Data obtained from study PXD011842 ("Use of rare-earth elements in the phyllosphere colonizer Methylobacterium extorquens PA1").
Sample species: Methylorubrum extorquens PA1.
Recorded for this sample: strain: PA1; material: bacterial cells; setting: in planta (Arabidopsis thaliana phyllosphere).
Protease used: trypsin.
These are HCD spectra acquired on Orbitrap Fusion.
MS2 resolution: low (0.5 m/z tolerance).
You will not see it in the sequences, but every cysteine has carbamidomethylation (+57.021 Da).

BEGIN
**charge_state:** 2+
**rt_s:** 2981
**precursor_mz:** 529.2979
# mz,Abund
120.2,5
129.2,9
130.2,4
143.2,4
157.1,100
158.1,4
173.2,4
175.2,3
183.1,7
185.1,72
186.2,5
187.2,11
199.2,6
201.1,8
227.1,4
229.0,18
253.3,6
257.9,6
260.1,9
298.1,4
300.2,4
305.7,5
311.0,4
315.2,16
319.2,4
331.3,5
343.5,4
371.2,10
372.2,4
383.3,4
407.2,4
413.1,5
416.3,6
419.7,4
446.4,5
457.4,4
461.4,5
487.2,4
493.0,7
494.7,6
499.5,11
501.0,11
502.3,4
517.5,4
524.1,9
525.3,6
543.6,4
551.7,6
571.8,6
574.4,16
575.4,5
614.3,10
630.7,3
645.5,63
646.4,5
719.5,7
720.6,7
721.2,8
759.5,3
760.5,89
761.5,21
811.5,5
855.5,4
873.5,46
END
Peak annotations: {"260.1": "y2+ +IK", "331.3": "y3+ +A", "446.4": "y4+ +D", "574.4": "y6+ +GA", "645.5": "y7+ +A", "760.5": "y8+ +D", "873.5": "y9+ +I", "185.1": "b2+ +AL", "129.2": "y1-H2O+", "855.5": "y9-H2O+", "157.1": "a2+", "575.4": "y6+ isotope", "646.4": "y7+ isotope", "761.5": "y8+ isotope"}
First choice: ALIDAGADAIK (high, 99%)
Theoretical neutral mass: 1056.5815 Da
Intensity explained: 60%
Bond coverage: 7 of 10
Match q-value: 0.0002
Protein: Inosine-5'-monophosphate dehydrogenase (guaB, A0A1S1P243)
Location: 294-304
Organism: Methylorubrum extorquens
Neutral mass: 1056.581 Da